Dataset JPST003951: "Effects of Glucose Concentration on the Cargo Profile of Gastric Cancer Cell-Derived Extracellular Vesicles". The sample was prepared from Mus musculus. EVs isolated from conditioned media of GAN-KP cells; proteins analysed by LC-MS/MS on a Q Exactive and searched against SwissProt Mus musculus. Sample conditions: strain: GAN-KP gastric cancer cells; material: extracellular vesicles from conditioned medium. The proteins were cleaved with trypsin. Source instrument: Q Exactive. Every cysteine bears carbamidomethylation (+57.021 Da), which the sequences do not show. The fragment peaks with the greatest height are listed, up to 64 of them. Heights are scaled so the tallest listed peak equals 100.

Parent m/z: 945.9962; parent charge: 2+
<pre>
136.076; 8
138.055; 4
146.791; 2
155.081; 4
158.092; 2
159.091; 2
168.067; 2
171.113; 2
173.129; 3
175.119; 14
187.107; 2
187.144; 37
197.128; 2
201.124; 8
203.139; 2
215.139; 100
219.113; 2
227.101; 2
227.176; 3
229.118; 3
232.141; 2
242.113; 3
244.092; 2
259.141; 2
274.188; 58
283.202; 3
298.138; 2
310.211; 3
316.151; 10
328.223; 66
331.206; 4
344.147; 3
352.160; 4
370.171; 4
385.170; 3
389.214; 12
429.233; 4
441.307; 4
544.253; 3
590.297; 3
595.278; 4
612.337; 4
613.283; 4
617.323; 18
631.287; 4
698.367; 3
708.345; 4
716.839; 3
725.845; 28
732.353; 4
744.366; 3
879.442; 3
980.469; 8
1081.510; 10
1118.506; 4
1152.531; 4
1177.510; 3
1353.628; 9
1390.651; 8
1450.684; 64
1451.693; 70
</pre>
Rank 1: TLLLPGSQTTFDLDDVR
Confidence: 99%
Alternative assignments: -
Mods: none | Calculated mass: 1889.9735 Da | Error: +2.3 ppm | Intensity explained: 82% | Bonds covered: 11 of 16 | Order taken from the database: T1-L2, G6-Q8, T10-F11, L13-D14
Explained peaks: 215.14 b2 | 1451.69 y13+i | 328.22 b3 | 1450.68 y13 | 274.19 y2 | 187.14 a2 | 725.85 y13²⁺ | 617.32 y5 | 175.12 y1 | 389.21 y3 | 1081.51 y9 | 1353.63 y12 | 980.47 y8 | 201.12 int(DL-CO) | 732.35 y6 | 370.17 int(PGSQ) | 155.08 int(PG) | 441.31 b4 | 716.84 y13-H2O²⁺ | 310.21 b3-H2O | 242.11 int(PGS) | 227.18 int(LL) | 344.15 int(DLD) | 229.12 int(DL) | 197.13 b2-H2O | 158.09 y1-NH3